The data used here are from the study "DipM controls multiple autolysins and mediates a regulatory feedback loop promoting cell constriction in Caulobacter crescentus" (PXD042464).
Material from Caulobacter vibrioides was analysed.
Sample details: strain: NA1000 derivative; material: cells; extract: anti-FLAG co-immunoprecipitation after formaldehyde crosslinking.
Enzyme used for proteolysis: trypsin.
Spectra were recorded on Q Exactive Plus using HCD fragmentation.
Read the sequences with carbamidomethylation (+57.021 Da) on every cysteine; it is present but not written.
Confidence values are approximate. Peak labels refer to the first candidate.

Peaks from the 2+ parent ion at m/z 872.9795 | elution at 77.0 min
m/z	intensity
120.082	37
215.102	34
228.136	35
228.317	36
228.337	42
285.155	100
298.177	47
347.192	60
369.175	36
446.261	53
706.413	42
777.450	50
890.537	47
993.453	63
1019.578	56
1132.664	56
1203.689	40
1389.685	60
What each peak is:
imm(F) 120.082
b2 228.136
b3 285.155
y3 347.192
y4 446.261
y6 706.413
y7 777.450
y8 890.537
y9 1019.578
y10 1132.664
y11 1203.689
Sequence: LNGEQALELAFLVAEK, probability 99%
Modifications: none
Intensity explained: 64%
Cleavages seen: 10 of 15
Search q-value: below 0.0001
Protein: Phospho-2-dehydro-3-deoxyheptonate aldolase (CCNA_02385, A0A0H3CBY3)
Residues: 430-445
Taxon: Caulobacter vibrioides
Stretches of unproven order: L1-N2, E4-Q5, F11-L12, A14-K16